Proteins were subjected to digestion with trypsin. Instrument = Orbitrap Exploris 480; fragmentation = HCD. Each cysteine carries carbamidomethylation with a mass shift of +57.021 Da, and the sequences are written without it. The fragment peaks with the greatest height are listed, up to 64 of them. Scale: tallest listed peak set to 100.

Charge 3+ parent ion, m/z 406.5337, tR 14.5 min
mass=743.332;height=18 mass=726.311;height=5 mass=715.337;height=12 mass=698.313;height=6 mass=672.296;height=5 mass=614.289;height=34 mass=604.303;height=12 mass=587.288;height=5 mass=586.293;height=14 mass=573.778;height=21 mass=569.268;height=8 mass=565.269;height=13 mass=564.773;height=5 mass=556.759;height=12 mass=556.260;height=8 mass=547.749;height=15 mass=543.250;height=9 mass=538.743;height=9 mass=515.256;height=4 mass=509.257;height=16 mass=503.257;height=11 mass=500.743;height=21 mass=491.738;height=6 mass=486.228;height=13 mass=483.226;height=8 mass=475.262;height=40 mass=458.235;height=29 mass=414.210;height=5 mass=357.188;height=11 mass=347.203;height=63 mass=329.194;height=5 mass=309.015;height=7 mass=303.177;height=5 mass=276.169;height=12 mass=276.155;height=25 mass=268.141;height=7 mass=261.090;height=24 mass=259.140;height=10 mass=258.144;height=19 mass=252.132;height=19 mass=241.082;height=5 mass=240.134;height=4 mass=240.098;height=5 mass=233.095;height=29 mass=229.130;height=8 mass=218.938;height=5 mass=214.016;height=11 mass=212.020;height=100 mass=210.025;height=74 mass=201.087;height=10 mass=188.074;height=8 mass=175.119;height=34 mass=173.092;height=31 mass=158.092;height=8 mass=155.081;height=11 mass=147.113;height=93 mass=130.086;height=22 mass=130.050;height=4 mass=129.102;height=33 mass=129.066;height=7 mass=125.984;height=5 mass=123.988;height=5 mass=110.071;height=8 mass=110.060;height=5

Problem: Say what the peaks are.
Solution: y1-NH3+ = 158.092, a2+ = 173.092, y1+ = 175.119, b2+ = 201.087, y4-H2O++ = 229.130, y2-NH3+ = 259.140, y2+ = 276.169, a3+ = 329.194, y3+ = 347.203, b3+ = 357.188, int(REQ) = 414.210, y4-NH3+ = 458.235, y4+ = 475.262, b4+ = 486.228, y8-NH3++ = 500.743, y8++ = 509.257, int(EREQ) = 543.250, y9-H2O++ = 564.773, y9-NH3++ = 565.269, y9++ = 573.778, y5-H2O+ = 586.293, y5+ = 604.303, b5+ = 614.289, y6-NH3+ = 715.337, b6-NH3+ = 726.311, b6+ = 743.332

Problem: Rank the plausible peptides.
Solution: AEREQEQATR, 99%

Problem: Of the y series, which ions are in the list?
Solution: y1, y2, y3, y4, y5, y8 and y9.